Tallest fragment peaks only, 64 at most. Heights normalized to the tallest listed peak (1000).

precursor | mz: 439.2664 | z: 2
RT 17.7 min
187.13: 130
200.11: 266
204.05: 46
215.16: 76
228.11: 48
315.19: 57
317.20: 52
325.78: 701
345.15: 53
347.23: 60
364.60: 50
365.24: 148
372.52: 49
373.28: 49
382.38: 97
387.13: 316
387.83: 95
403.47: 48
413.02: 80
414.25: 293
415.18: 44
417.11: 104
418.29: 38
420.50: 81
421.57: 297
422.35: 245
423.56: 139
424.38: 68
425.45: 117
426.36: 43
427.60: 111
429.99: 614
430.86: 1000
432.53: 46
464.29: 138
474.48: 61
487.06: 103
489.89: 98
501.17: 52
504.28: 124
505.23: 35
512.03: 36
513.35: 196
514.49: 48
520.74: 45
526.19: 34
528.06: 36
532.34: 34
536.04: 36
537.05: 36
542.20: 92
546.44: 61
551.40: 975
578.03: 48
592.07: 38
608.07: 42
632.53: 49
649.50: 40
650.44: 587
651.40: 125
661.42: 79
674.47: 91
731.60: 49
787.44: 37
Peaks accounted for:
y6^2+: 325.78
p-H2O^2+: 429.99
y6: 650.44
y4: 414.25
a2: 200.11
y5: 513.35
b3: 365.24
b4: 464.29
y2-NH3: 187.13
y6 isotope: 651.40
y7^2+: 382.38
b6: 674.47
b3-H2O: 347.23
y3: 317.20
y5 isotope: 514.49
b2: 228.11
y4 isotope: 415.18
Call: NIHVPIGK [near certain, 99%]
Modified residues: none
Intensity explained: 40%
Cleavages seen: 6 of 7
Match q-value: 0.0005
Protein match: Large ribosomal subunit protein uL1 (rplA, Q06797)
Protein positions: 170-177
Neutral mass: 876.518 Da

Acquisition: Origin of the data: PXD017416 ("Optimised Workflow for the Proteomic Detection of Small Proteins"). Sampled organism(s): Bacillus subtilis subsp. subtilis str. 168. Sample details: strain: 168 trp+; material: cells (intracellular proteins); extract: Lys-C digest; method: LTQ Orbitrap Elite, CID. Fragmentation: CID. Fragment m/z values are accurate only to about 0.5.